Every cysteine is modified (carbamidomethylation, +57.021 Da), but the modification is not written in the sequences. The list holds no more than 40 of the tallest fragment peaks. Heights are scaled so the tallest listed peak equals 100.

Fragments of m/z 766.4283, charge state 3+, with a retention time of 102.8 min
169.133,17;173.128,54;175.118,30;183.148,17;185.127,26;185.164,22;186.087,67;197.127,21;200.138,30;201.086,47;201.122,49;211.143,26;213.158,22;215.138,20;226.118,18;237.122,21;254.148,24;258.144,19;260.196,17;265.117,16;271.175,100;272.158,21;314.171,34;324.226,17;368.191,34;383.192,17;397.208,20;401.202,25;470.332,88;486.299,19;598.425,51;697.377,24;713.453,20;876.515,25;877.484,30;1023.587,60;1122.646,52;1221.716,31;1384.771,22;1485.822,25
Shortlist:
  AGGISLAELTYVVFYDKPLLK (confident)
Modifications: none
Species: Nitrospira moscoviensis
Measured neutral mass: 2296.263 Da
Marked peaks:
260.196 y2+
470.332 y4+
598.425 y5+
713.453 y6+
876.515 y7+
1023.587 y8+
1122.646 y9+
1221.716 y10+
1384.771 y11+
1485.822 y12+
186.087 b3+
368.191 b5-H2O+
254.148 SLA-H2O internal
258.144 GIS internal
272.158 SLA internal
314.171 LAE internal
324.226 PLL internal
401.202 SLAE internal

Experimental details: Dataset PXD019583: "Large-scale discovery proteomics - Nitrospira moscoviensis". organism=Nitrospira moscoviensis. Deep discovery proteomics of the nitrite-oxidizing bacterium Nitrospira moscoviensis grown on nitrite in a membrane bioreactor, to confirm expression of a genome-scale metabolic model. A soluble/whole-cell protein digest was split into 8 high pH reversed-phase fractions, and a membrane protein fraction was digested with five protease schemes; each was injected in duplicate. The sample: run type: fraction series; strain: M-1; genome: NZ_CP011801.1; material: cells; medium: NOB mineral salts medium with nitrite; setting: membrane bioreactor, steady state; extract: soluble protein fraction, high pH reversed-phase fractionated; fraction: high pH fraction 8. The proteins were cleaved with trypsin. The data come from Q Exactive.